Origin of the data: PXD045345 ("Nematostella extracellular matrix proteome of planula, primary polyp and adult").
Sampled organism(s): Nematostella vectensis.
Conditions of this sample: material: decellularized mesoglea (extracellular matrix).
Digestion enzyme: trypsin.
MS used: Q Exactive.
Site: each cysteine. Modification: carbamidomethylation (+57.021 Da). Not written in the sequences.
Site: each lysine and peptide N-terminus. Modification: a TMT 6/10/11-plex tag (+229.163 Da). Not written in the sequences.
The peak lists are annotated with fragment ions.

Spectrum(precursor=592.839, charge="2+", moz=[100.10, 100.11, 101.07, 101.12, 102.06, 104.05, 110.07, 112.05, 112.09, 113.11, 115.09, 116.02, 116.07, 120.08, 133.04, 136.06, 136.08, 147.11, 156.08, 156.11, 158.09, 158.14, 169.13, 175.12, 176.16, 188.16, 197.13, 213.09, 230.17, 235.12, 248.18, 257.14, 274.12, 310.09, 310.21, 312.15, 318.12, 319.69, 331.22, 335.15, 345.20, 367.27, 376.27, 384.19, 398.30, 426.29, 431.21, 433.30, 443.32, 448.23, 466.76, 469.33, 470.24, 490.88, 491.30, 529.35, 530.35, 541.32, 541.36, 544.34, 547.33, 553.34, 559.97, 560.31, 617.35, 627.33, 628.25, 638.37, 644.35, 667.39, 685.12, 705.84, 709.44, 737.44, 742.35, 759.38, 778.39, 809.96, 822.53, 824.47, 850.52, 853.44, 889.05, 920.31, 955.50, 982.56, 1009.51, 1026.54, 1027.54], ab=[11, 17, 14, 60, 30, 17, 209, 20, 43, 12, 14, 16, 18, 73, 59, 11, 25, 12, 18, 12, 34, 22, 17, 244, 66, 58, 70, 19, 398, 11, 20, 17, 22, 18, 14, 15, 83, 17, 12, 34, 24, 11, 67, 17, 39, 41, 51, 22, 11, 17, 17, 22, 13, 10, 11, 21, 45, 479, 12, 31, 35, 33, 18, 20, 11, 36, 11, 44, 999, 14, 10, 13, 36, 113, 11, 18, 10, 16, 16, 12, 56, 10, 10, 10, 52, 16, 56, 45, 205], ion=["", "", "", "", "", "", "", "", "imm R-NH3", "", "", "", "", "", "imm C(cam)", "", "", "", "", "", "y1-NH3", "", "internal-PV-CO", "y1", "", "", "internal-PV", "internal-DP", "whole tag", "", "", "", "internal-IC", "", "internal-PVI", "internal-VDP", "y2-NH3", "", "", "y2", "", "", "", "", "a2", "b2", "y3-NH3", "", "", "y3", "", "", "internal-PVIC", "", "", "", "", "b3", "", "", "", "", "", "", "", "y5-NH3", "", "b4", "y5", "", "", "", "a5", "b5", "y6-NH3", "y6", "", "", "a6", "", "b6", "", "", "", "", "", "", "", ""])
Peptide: PVDPVICR
Assignment confidence: high, 99%
Mods: only the fixed ones | Elemental formula: C49[13C]4H90N13[15N]O14S | Theoretical neutral mass: 1183.6586 Da | Matched intensity: 63% | Backbone bonds with an ion: 6 of 7 | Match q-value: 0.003 | Protein match: Uncharacterized protein (NEMVEDRAFT_v1g207295, A7S5X4) | Taxon: Nematostella vectensis | Measured neutral mass: 1183.663 Da | Residues whose order the peaks leave open: P1-V2